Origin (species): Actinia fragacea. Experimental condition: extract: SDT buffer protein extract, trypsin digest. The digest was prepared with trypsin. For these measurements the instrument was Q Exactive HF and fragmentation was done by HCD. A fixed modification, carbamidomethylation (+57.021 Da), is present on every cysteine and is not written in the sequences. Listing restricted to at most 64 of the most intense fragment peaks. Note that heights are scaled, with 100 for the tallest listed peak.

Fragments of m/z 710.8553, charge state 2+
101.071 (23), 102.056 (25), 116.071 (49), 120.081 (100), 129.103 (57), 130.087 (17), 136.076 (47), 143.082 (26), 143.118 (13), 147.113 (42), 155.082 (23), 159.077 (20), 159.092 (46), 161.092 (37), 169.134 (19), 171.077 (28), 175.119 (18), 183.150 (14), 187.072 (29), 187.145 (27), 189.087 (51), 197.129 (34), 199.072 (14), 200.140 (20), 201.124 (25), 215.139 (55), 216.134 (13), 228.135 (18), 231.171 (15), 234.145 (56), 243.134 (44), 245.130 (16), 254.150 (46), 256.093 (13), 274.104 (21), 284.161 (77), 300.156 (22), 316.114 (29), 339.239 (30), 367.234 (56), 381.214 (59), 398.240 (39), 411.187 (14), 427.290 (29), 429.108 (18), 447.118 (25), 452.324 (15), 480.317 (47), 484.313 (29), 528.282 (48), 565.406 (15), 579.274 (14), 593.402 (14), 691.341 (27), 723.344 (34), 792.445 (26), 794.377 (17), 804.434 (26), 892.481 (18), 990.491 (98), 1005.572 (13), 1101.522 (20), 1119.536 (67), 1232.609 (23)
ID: STLEGELYFFSK
Certainty: confident
Also possible: none found
Modifications: none | Source protein: Uncharacterized protein LOC116297910 (LOC116297910, A0A6P8I3Q6) | Residues: 624-635 | Order not fixed by the main ion series: S1-T2, G5-E6
Annotation: y1 +K 147.113; y2 +S 234.145; y3 +F 381.214; y4 +F 528.282; y5 +Y 691.341; y6 +L 804.434; y8 +GE 990.491; y9 +E 1119.536; y10 +L 1232.609; b2 +ST 189.087; y1-H2O 129.103; y1-NH3 130.087; y2-H2O 216.134; y9-H2O 1101.522; b2-H2O 171.077; b3-H2O 284.161; a2 161.092; int(EG-CO) 159.077; int(EG) 187.072; int(TL-CO) 187.145; int(TL-H2O) 197.129; int(TL) 215.139; int(LE) 243.134; int(LEG) 300.156; int(EGE) 316.114; imm. E 102.056; imm. F 120.081; imm. Y 136.076